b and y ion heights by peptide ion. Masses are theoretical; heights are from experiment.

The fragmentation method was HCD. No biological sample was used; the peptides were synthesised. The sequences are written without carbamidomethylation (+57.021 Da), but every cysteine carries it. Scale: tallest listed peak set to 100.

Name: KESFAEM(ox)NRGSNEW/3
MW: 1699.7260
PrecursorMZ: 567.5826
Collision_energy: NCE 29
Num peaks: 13
205.0972 53 y1+
258.1448 4 b2+
345.1768 2 b3+
492.2453 4 b4+
535.2147 2 y4+
555.2559 8 b9++
563.2824 6 b5+
583.7666 4 b10++
627.2826 9 b11++
684.3041 42 b12++
692.3250 7 b6+
748.8254 100 b13++
862.3802 1 y7+

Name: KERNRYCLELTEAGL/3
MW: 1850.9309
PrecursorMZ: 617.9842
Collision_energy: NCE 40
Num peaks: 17
132.1019 100 y1+
189.1234 92 y2+
258.1448 1 b2+
260.1605 8 y3+
342.6986 2 b5++
414.2459 3 b3+
490.2508 3 y5+
504.2456 5 b7++
560.7877 9 b8++
625.3090 98 b9++
681.8510 26 b10++
684.3900 3 b5+
732.3774 22 y7+
796.8961 97 b12++
797.9039 17 y13++
832.4147 11 b13++
860.9254 21 b14++

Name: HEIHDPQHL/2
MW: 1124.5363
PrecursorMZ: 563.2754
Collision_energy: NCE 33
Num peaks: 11
267.1088 67 b2+
269.1608 100 y2+
380.1928 43 b3+
494.2722 68 y4+
497.7281 20 b8++
609.2991 14 y5+
632.2787 97 b5+
746.3580 38 y6+
857.3900 73 b7+
859.4421 40 y7+
988.4847 15 y8+

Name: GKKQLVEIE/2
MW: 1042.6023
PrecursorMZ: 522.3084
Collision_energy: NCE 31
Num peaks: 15
148.0604 81 y1+
186.1237 16 b2+
261.1445 95 y2+
314.2187 8 b3+
327.7185 8 b6++
390.1871 11 y3+
392.2398 43 b7++
442.2773 11 b4+
448.7818 41 b8++
489.2555 5 y4+
555.3613 22 b5+
654.4297 49 b6+
783.4723 100 b7+
858.4931 16 y7+
896.5564 24 b8+

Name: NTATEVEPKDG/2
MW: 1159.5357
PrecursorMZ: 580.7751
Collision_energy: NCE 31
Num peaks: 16
191.0663 6 y2+
216.0979 20 b2+
287.1350 8 b3+
319.1612 12 y3+
388.1827 5 b4+
416.2140 100 y4+
437.7113 3 y8++
517.2253 3 b5+
543.2591 3 b10++
545.2566 16 y5+
616.2937 4 b6+
644.3250 22 y6+
745.3363 5 b7+
773.3676 25 y7+
874.4153 44 y8+
945.4524 13 y9+

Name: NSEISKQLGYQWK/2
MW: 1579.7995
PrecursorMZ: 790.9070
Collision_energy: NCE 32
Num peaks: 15
147.1128 27 y1+
202.0822 62 b2+
331.1248 100 b3+
333.1921 52 y2+
444.2089 40 b4+
681.3355 45 y5+
690.3695 15 y11++
733.8856 25 y12++
787.3945 18 b7+
794.4196 30 y6+
922.4781 35 y7+
1050.5731 25 y8+
1120.5634 18 b10+
1137.6051 92 y9+
1250.6892 30 y10+

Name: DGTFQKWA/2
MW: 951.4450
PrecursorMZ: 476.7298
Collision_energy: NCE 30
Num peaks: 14
173.0557 30 b2+
274.1034 71 b3+
276.1343 92 y2+
340.1818 39 y5++
390.7056 18 y6++
404.2292 100 y3+
421.1718 10 b4+
432.2060 7 b7++
532.2878 69 y4+
549.2303 22 b5+
677.3253 17 b6+
679.3562 86 y5+
780.4039 11 y6+
863.4046 29 b7+

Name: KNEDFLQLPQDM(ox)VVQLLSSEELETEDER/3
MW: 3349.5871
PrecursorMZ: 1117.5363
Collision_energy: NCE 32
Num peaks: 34
175.1190 21 y1+
243.1452 3 b2+
304.1616 73 y2+
372.1878 7 b3+
419.1885 18 y3+
487.2147 11 b4+
548.2311 13 y4+
634.2831 12 b5+
649.2787 47 y5+
664.8277 5 b11++
738.3454 8 b12++
747.3672 26 b6+
778.3214 39 y6+
787.8796 7 b13++
837.4138 3 b14++
875.4258 43 b7+
891.4054 34 y7+
901.4431 9 b15++
957.9851 8 b16++
988.5098 98 b8+
1020.4480 35 y8+
1085.5626 5 b9+
1149.4906 28 y9+
1182.0496 8 y20++
1213.6212 8 b10+
1230.6018 4 b21++
1236.5226 45 y10+
1323.5547 100 y11+
1328.6481 5 b11+
1436.6387 42 y12+
1549.7228 20 y13+
1673.8203 5 b14+
1677.7814 12 y14+
1776.8497 8 y15+

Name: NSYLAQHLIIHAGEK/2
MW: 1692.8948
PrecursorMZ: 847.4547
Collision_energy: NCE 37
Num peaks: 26
147.1128 22 y1+
202.0822 43 b2+
276.1554 3 y2+
333.1768 30 y3+
365.1456 100 b3+
404.2140 56 y4+
478.2296 14 b4+
509.2956 3 y9++
541.2729 69 y5+
549.2667 7 b5+
573.3250 3 y10++
608.8435 8 y11++
645.8513 3 b11++
654.3569 39 y6+
677.3253 3 b6+
746.9172 3 y13++
767.4410 33 y7+
814.3842 20 b7+
880.5251 33 y8+
927.4683 22 b8+
1017.5840 37 y9+
1040.5524 20 b9+
1145.6426 9 y10+
1153.6365 13 b10+
1216.6797 28 y11+
1329.7638 9 y12+

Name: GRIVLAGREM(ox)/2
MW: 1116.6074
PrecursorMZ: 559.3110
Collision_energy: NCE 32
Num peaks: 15
166.0532 100 y1+
214.1299 53 b2+
295.0958 13 y2+
327.2139 9 b3+
412.2667 72 b8++
426.2823 26 b4+
476.7880 53 b9++
508.2184 28 y4+
539.3664 47 b5+
579.2555 38 y5+
610.4035 43 b6+
667.4250 30 b7+
692.3396 57 y6+
791.4080 40 y7+
904.4921 45 y8+

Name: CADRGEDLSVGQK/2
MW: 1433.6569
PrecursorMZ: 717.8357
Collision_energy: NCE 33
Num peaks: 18
147.1128 64 y1+
275.1714 10 y2+
332.1928 96 y3+
402.6507 8 b7++
431.2613 27 y4+
459.1927 5 b8++
502.7087 20 b9++
503.2031 16 b4+
518.2933 19 y5+
544.7884 25 y10++
631.3774 26 y6+
689.2672 17 b6+
804.2941 100 b7+
917.3782 23 b8+
1004.4102 76 b9+
1103.4786 63 b10+
1160.5001 46 b11+
1288.5586 30 b12+

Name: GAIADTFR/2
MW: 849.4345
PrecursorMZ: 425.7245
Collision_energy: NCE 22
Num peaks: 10
129.0659 7 b2+
175.1190 1 y1+
242.1499 23 b3+
313.1870 6 b4+
322.1874 2 y2+
361.6952 34 y6++
423.2350 10 y3+
538.2620 43 y4+
609.2991 100 y5+
722.3832 18 y6+

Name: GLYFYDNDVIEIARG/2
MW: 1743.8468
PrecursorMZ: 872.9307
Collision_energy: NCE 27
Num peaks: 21
171.1128 6 b2+
232.1404 8 y2+
303.1775 25 y3+
334.1761 73 b3+
416.2616 19 y4+
481.2445 11 b4+
545.3042 37 y5+
644.3079 5 b5+
658.3882 39 y6+
706.3463 6 y12++
757.4567 19 y7+
759.3348 3 b6+
787.8779 9 y13++
872.4836 58 y8+
986.5266 28 y9+
988.4047 3 b8+
1087.4731 4 b9+
1101.5535 73 y10+
1264.6168 100 y11+
1411.6852 47 y12+
1574.7485 6 y13+